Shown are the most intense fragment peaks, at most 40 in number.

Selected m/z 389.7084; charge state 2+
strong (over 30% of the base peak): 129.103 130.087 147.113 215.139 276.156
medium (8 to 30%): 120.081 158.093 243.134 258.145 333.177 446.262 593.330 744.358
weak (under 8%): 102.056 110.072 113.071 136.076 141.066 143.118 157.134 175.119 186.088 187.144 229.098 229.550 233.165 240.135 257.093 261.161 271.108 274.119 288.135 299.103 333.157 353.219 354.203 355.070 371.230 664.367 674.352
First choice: NAFIGEK [99%]
PTMs: none
Chemical formula: C35H55N9O11
Monoisotopic mass: 777.4021 Da
Intensity explained: 68%
Bonds covered: 6 of 6
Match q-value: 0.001
Protein: RNA-binding protein 34 (Rbm34, Q8C5L7)
Neutral mass: 777.402 Da
Residues the ladder does not order: none
Annotated peaks:
* 147.113 = y1
* 276.156 = y2
* 333.177 = y3
* 446.262 = y4
* 593.330 = y5
* 664.367 = y6
* 186.088 = b2
* 333.157 = b3
* 129.103 = y1-H2O
* 130.087 = y1-NH3
* 258.145 = y2-H2O
* 158.093 = a2
* 233.165 = int. FI-CO
* 261.161 = int. FI
* 102.056 = immonium E
* 120.081 = immonium F

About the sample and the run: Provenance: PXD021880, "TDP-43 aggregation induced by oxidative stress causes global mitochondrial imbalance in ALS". Organism of origin: Mus musculus. The protease here was trypsin. Instrument of acquisition: Q Exactive HF. Fragment m/z values are singly charged equivalents where a charge could be assigned, and as recorded otherwise.